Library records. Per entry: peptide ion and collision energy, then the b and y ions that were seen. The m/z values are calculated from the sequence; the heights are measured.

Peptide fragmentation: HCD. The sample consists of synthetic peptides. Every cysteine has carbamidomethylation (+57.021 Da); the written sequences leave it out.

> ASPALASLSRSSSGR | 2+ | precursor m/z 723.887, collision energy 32
> 159.076/1129 = b2
> 175.119/3464 = y1
> 232.140/471 = y2
> 256.129/1125 = b3
> 319.172/450 = y3
> 327.166/3755 = b4
> 406.204/821 = y4
> 425.230/533 = y8^2
> 440.250/2451 = b5
> 468.746/503 = y9^2
> 493.237/1470 = y5
> 504.265/746 = y10^2
> 511.287/612 = b6
> 598.320/461 = b7
> 636.831/2019 = b14^2
> 644.852/10000 = y13^2
> 688.368/1262 = y14^2
> 936.486/626 = y9
> 954.537/820 = b10
> 1007.523/1353 = y10
> 1272.654/1830 = b14

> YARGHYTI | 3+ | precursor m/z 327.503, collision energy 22
> 132.102/6973 = y1
> 233.150/1155 = y2
> 293.148/3674 = b5^2
> 374.680/8442 = b6^2
> 409.219/2294 = y7^2
> 425.204/9424 = b7^2
> 585.289/10000 = b5
> 748.353/1250 = b6

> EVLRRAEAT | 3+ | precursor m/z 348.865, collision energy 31
> 120.066/10000 = y1
> 191.103/399 = y2
> 229.118/287 = b2
> 327.706/1490 = b5^2
> 352.196/345 = y6^2
> 363.224/2756 = b6^2
> 408.738/2185 = y7^2
> 427.746/7983 = b7^2
> 458.272/948 = y8^2
> 463.264/1604 = b8^2

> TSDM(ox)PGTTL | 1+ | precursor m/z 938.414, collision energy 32
> 189.087/176 = b2
> 233.150/672 = y2
> 304.114/3066 = b3
> 334.197/273 = y3
> 391.219/190 = y4
> 451.149/2244 = b4
> 488.271/10000 = y5
> 605.224/313 = b6
> 635.307/238 = y6
> 706.271/190 = b7
> 807.319/118 = b8

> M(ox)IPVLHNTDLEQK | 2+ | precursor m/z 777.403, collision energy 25
> 147.113/257 = y1
> 261.127/1436 = b2
> 275.171/960 = y2
> 404.214/196 = y3
> 457.248/298 = b4
> 517.298/833 = y4
> 549.283/318 = y9^2
> 570.332/286 = b5
> 647.344/10000 = y11^2
> 733.373/210 = y6
> 847.416/590 = y7
> 984.474/1162 = y8
> 1037.508/627 = b9
> 1097.559/833 = y9
> 1279.635/800 = b11
> 1293.680/3906 = y11

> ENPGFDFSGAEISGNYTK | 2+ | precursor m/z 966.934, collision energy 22
> 147.113/91 = y1
> 244.093/197 = b2
> 248.160/152 = y2
> 398.167/121 = b4
> 411.224/126 = y3
> 525.267/66 = y4
> 545.235/249 = b5
> 582.288/252 = y5
> 660.262/133 = b6
> 669.320/683 = y6
> 768.354/12 = y14^2
> 782.404/302 = y7
> 807.331/189 = b7
> 845.391/10000 = y16^2
> 894.363/193 = b8
> 902.413/137 = y17^2
> 911.447/318 = y8
> 951.384/37 = b9
> 982.484/138 = y9
> 1022.421/110 = b10
> 1039.505/591 = y10
> 1126.537/635 = y11
> 1151.464/118 = b11
> 1264.548/169 = b12
> 1273.606/451 = y12
> 1351.580/62 = b13
> 1388.633/585 = y13
> 1522.645/35 = b15
> 1535.701/138 = y14
> 1592.723/68 = y15
> 1685.708/32 = b16
> 1689.776/129 = y16

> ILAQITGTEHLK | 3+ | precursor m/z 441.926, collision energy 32
> 147.113/1245 = y1
> 227.175/5444 = b2
> 260.197/1292 = y2
> 298.213/973 = b3
> 342.687/565 = y6^2
> 393.211/1172 = y7^2
> 397.256/3137 = y3
> 426.271/2283 = b4
> 449.753/338 = y8^2
> 513.783/168 = y9^2
> 526.298/1193 = y4
> 532.790/120 = b10^2
> 539.355/322 = b5
> 549.301/376 = y10^2
> 605.843/80 = y11^2
> 627.346/1357 = y5
> 684.367/7129 = y6
> 785.415/10000 = y7
> 898.499/5400 = y8
> 1026.558/352 = y9
> 1064.573/37 = b10
> 1097.595/238 = y10

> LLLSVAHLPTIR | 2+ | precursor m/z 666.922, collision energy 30
> 175.119/2590 = y1
> 227.175/7563 = b2
> 340.259/1384 = b3
> 368.727/753 = y6^2
> 404.245/935 = y7^2
> 427.292/1315 = b4
> 453.780/1082 = y8^2
> 486.303/6440 = y4
> 497.296/4131 = y9^2
> 526.360/232 = b5
> 553.838/6475 = y10^2
> 597.397/234 = b6
> 599.388/3955 = y5
> 610.380/2380 = y11^2
> 734.456/1504 = b7
> 736.446/7354 = y6
> 807.484/10000 = y7
> 847.540/1425 = b8
> 906.552/3328 = y8
> 993.584/6724 = y9
> 1106.668/4458 = y10